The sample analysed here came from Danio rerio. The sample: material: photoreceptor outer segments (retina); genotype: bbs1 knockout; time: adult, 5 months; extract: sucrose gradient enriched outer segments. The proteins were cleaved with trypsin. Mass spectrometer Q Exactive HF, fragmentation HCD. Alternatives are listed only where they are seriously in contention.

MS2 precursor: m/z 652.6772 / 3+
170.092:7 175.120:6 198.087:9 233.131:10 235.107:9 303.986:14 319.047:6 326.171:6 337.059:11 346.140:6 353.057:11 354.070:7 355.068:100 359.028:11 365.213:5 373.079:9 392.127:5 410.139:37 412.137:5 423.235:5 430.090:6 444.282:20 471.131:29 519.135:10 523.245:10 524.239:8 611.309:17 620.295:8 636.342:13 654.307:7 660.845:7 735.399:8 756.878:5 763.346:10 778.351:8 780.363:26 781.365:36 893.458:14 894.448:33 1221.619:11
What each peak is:
- b2-H2O, 198.087
- y4, 444.282
- b5, 523.245
- y11²⁺, 611.309
- b6, 636.342
- y12²⁺, 660.845
- b7, 735.399
- b14²⁺, 756.878
- y11, 1221.619
Peptide call: QSPID(-h2o)IVPTQAQHDPSLK (speculative, 25%) / QS(-h2o)PIDIVPTQAQHDPSLK (speculative, 10%)
The fragments leave the site open.
Observed mass: 1955.010 Da